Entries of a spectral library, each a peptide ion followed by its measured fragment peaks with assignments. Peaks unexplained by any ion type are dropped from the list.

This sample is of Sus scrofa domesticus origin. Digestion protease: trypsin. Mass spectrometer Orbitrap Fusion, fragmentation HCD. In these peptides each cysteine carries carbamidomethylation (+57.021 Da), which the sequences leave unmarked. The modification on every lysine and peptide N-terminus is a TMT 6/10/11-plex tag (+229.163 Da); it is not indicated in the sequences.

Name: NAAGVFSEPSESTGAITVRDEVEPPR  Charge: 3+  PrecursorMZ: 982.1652
112.087 3 imm(R-NH3)
120.081 7 imm(F)
157.108 3 y1-H2O
175.119 31 y1
230.170 38 intact tag
255.145 10 y2-NH3
272.172 8 y2
316.218 7 a1
344.213 26 b1
351.214 5 y3-H2O
352.197 26 y3-NH3
369.224 100 y3
387.256 12 a2
415.250 27 b2
458.293 6 a3
486.286 24 b3
498.265 5 y4
543.309 34 b4
548.790 4 y9++
597.335 8 y5
614.382 15 a5
642.376 25 b5
719.886 5 y13++
726.378 18 y6
789.446 15 b6
813.924 9 y15++
876.478 11 b7
961.981 5 y18-NH3++
970.489 25 y18++
976.155 7 prec-H2O+++
976.496 17 prec-NH3+++
1005.517 28 b8
1110.058 10 b20++
1224.122 5 b22++
1288.627 13 b23++
Estimated confidence: 0.99

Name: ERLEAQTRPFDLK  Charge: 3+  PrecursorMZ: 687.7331
102.055 5 imm(E)
230.170 90 intact tag
331.217 5 a1
359.213 11 b1
360.156 10 PFD internal
376.276 59 y1
424.758 6 y5++
489.360 72 y2
498.288 4 b2-NH3
515.311 6 b2
568.333 10 y12+++
598.834 21 b8-NH3++
604.388 16 y3
607.347 18 b8++
652.881 16 y9++
681.728 17 prec-H2O+++
682.059 100 prec-NH3+++
729.406 6 b10++
729.909 6 b10++ 13C
740.416 12 b4-NH3
757.439 11 b4
773.941 7 y11++
774.443 11 y11++ 13C
778.410 29 b11-NH3++
786.921 70 b11++
811.453 7 b5-NH3
848.509 46 y5
1057.583 6 b7
Estimated confidence: 0.99